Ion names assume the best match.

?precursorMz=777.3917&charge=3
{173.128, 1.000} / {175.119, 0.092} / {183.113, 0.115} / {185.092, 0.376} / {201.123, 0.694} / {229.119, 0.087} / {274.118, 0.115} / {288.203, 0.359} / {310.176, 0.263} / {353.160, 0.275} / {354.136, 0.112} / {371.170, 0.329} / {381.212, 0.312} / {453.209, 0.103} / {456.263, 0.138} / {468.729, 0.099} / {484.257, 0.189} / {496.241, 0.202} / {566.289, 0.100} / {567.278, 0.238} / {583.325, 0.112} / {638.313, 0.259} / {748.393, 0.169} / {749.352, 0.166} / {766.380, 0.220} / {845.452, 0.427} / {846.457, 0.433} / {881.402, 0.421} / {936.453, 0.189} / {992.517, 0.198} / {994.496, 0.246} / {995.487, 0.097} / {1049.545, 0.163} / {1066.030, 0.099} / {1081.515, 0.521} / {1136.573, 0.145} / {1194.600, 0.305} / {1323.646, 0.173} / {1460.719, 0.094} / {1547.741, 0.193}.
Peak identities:
  173.128 a2+
  183.113 b2-H2O+
  185.092 int. PS
  201.123 b2+
  229.119 int. LD
  274.118 int. SW
  310.176 y2+
  353.160 int. PSW-H2O
  371.170 int. PSW
  381.212 y3+
  453.209 int. VSHE
  484.257 int. PSWI
  496.241 y4+
  567.278 y5+
  583.325 int. PSWIV
  638.313 y6+
  749.352 y7-NH3+
  766.380 y7+
  881.402 y8+
  994.496 y9+
  1081.515 y10+
  1136.573 b10+
  1194.600 y11+
  1323.646 y12+
  1460.719 y13+
  1547.741 y14+
Peptide: VTPSWIVSHEISLDQAADAYK, probability 0.99
Modifications: none; Formula: C105H160N26O34; Calculated mass: 2329.1590 Da; Matched intensity: 73%; Backbone bonds with an ion: 14 of 20; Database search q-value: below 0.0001; Order not fixed by the main ion series: V1-T2, P3-V7, Y20-K21

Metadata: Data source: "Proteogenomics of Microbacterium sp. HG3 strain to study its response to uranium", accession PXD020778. Sampled organism(s): Microbacterium sp. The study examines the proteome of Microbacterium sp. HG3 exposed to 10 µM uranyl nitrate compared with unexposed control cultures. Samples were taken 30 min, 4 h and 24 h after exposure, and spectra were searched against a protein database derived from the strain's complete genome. Sample details: strain: HG3. The digesting enzyme was trypsin. Acquired on Q Exactive HF.